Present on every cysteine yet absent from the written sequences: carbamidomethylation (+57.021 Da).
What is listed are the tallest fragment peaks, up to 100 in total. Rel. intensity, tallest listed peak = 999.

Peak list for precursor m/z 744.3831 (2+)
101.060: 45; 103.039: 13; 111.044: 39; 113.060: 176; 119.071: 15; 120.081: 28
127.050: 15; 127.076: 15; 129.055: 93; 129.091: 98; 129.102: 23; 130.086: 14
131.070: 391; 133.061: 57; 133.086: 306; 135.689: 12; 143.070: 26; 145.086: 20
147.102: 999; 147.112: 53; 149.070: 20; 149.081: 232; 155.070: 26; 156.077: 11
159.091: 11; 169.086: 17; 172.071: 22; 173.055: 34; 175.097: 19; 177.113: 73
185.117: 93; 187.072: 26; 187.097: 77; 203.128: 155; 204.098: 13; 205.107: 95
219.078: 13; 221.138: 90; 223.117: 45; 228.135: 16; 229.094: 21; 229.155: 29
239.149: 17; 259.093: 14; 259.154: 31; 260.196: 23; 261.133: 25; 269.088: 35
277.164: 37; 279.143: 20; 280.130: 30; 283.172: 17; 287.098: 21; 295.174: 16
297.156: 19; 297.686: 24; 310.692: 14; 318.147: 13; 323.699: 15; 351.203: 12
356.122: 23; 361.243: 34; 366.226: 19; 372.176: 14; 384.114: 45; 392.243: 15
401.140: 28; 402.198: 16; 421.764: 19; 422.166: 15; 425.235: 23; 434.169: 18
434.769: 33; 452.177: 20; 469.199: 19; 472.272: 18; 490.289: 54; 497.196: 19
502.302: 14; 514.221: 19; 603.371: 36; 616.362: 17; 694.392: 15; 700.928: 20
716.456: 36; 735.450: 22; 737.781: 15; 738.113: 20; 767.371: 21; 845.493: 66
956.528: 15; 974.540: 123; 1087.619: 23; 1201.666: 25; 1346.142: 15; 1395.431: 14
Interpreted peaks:
y8: 974.54
y7: 845.49
y4: 490.29
y1: 147.11
b4-NH3: 384.11
y6: 716.46
y5: 603.37
b3-H2O: 269.09
y3: 361.24
b2: 173.06
b4: 401.14
y10: 1201.67
y9: 1087.62
y2: 260.20
y1-H2O: 129.10
b3: 287.10
b5: 514.22
b5-NH3: 497.20
y4-H2O: 472.27
y8-H2O: 956.53
y1-NH3: 130.09
Candidate sequences:
1. DGNNLEELIETLK (0.90)
Mods: none
Chemical formula: C63H106N16O25
Calculated mass: 1486.7515 Da
Precursor mass error: +0.1 ppm
Bonds covered: 11 of 12
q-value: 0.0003
Neutral mass: 1486.752 Da
Residues the ladder does not order: D1-G2

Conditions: The digestion used trypsin. Instrument: Q Exactive HF, HCD.